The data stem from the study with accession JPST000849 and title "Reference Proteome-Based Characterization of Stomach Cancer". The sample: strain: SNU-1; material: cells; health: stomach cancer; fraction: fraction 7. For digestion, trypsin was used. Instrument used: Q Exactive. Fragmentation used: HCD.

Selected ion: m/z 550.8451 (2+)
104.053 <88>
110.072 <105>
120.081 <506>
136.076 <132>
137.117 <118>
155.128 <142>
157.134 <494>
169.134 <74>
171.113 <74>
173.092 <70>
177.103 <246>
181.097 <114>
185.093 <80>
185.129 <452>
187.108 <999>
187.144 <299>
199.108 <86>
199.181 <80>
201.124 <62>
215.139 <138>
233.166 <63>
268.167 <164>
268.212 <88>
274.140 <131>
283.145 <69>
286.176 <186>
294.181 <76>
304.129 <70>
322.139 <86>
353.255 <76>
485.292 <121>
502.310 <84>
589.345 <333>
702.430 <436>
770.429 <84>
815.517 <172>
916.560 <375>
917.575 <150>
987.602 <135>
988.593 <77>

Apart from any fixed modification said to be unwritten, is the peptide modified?
Yes, it carries a heavy SILAC label on K10.

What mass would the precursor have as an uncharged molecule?
(m/z − 1.00728) × 2 = 1099.676 Da.

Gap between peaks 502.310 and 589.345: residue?
The gap comes to 87.035. The residue that fits is serine (S), residue mass 87.032.

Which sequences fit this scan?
{"IATLISSFLK(+8)": "very high"}

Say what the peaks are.
120.08 (Imm-F), 137.12 (y1-H2O), 155.13 (y1), 157.13 (a2), 173.09 (AT internal), 185.13 (b2), 187.14 (TL-CO internal), 201.12 (IS internal), 215.14 (TL internal), 268.17 (b3-H2O), 268.21 (y2), 286.18 (b3), 304.13 (SSF-H2O internal), 322.14 (SSF internal), 485.29 (y4-NH3), 502.31 (y4), 589.35 (y5), 702.43 (y6), 815.52 (y7), 916.56 (y8), 987.60 (y9)

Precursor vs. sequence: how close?
Error in ppm: +2.2 (calculated m/z 550.8439).

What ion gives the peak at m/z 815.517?
m/z 815.517 is y7: the last 7 residues (LISSFLK), charge 1+.

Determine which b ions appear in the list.
b2 and b3.

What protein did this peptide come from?
Phosphoacetylglucosamine mutase (PGM3, O95394), residues 301 to 310.